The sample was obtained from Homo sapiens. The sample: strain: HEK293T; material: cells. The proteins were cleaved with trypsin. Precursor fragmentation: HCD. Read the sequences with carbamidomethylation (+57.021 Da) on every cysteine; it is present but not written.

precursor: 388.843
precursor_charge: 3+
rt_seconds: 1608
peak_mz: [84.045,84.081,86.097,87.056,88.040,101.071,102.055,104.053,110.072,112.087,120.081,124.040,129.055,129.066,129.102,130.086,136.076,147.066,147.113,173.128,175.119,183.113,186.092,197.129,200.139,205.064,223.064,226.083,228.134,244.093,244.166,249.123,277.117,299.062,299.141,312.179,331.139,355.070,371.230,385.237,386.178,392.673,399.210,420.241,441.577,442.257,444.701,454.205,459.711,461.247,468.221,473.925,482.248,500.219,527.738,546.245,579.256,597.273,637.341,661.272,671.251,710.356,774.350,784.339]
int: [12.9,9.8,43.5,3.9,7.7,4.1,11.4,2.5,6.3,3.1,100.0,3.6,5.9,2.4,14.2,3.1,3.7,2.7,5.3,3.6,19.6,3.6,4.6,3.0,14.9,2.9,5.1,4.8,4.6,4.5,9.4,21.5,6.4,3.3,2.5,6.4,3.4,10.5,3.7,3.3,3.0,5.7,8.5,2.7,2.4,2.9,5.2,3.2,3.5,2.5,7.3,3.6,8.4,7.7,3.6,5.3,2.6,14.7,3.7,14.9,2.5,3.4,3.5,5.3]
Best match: FENLDM[+15.9949]SHR
ID confidence: near certain, 99%
Matched intensity: 68%; Organism: Homo sapiens
Peaks accounted for:
imm E-18 84.05
imm L/I 86.10
imm N 87.06
imm D 88.04
imm E 102.06
imm M 104.05
imm H 110.07
imm R-17 112.09
imm F 120.08
y1 175.12
internal-NL-28 200.14
internal-EN-18 226.08
internal-NL 228.13
internal-EN 244.09
a2 249.12
b2 277.12
y5-64^2+ 299.14
y2 312.18
y5^2+ 331.14
y3 399.21
y7^2+ 444.70
y4-64 482.25
y8-18^2+ 500.22
y4 546.25
y5-64 597.27
y5 661.27
y6-64 710.36
y6 774.35